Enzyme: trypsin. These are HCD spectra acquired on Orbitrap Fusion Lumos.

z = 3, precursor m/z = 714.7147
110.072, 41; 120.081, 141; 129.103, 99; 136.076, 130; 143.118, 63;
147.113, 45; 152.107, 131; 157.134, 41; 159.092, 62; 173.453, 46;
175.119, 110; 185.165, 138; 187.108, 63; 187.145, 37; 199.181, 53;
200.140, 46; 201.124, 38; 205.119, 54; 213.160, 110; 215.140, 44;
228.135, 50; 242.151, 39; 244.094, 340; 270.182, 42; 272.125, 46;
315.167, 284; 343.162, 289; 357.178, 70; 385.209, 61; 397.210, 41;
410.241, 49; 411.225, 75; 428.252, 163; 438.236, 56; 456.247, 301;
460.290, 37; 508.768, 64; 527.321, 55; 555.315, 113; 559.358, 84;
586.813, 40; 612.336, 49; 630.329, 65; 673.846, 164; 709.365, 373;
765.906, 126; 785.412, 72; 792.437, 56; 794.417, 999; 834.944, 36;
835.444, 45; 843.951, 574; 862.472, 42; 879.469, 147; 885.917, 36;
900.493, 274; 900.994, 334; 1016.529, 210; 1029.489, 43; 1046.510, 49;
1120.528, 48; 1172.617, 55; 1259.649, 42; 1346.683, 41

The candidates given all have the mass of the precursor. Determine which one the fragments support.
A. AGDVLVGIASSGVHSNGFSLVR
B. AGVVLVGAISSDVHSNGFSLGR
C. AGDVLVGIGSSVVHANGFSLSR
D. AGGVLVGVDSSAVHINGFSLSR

Answer: A
b and y ions with a match: 21 for A, 2 for B, 11 for C and 1 for D.

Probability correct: 99%
Explained peaks: 110.072: Imm-H, 120.081: Imm-F, 175.119: y1, 185.165: int VL-CO, 201.124: int SL, 213.160: int VL, 242.151: int GIA, 244.094: b3, 270.182: int LVG, 272.125: int GDV, 315.167: a4, 343.162: b4, 385.209: int GDVL, 428.252: a5, 438.236: b5-H2O, 456.247: b5, 508.768: y9++, 527.321: a6, 555.315: b6, 586.813: y11++, 612.336: b7, 630.329: y12++, 673.846: y13++, 709.365: y14++, 765.906: y15++, 785.412: y16-H2O++, 792.437: y7, 794.417: y16++, 834.944: y17-H2O++, 835.444: y17-NH3++, 843.951: y17++, 879.469: y8, 900.493: y18++, 900.994: y18++ isotope, 1016.529: y9, 1172.617: y11, 1259.649: y12, 1346.683: y13